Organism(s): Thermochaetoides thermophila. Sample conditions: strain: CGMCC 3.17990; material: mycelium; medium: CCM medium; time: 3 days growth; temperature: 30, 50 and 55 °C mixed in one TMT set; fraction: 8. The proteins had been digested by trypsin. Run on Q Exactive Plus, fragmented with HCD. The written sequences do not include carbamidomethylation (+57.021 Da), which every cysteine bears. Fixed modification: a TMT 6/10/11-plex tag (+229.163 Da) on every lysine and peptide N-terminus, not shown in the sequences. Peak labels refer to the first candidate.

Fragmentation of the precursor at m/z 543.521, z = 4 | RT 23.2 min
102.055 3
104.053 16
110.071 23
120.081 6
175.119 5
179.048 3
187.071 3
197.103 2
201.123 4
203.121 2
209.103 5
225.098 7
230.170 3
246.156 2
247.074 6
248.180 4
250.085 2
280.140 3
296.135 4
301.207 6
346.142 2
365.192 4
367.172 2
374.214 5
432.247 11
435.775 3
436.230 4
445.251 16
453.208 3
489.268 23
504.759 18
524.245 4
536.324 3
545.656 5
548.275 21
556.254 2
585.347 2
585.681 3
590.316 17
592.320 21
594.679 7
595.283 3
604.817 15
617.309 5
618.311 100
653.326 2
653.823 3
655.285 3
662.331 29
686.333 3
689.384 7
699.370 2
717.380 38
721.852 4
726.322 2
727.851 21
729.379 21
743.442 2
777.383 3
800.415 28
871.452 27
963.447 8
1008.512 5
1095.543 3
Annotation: 175.119 is y1 | 246.156 is y2 | 374.214 is y3 | 445.251 is y4 | 592.320 is y5 | 729.379 is y6 | 365.192 is y6²⁺ | 800.415 is y7 | 871.452 is y8 | 436.230 is y8²⁺ | 1008.512 is y9 | 504.759 is y9²⁺ | 1095.543 is y10 | 548.275 is y10²⁺ | 604.817 is y11²⁺ | 662.331 is y12²⁺ | 727.851 is y13²⁺ | 777.383 is y14²⁺ | 301.207 is b1 | 432.247 is b2 | 489.268 is b3 | 618.311 is b4 | 717.380 is b5 | 963.447 is b7 | 686.333 is b11²⁺ | 721.852 is b12²⁺ | 653.326 is y12-H2O²⁺ | 653.823 is y12-NH3²⁺ | 699.370 is b5-H2O | 590.316 is a4 | 689.384 is a5 | 187.071 is GE internal | 197.103 is SH-CO internal | 201.123 is LS internal | 209.103 is HA internal | 225.098 is SH internal | 247.074 is MD internal | 280.140 is HAA internal | 296.135 is SHA internal | 346.142 is VMD internal | 367.172 is SHAA internal | 453.208 is DLSH internal | 102.055 is imm. E | 104.053 is imm. M | 110.071 is imm. H | 120.081 is imm. F | 230.170 is intact tag
Proposed peptides:
- AMGEVMDLSHAAHFAQAR [very strong, 99%]
Molecular formula: C90[13C]4H148N27[15N]O27S2
Calculated monoisotopic mass: 2170.0615 Da
Explained intensity: 91%
Bond coverage: 17 of 17
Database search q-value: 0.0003
Source protein: L-lactate dehydrogenase (CTHT_0055530, G0SC13)
Protein positions: 48-65
Species: Chaetomium thermophilum
Observed mass: 2170.055 Da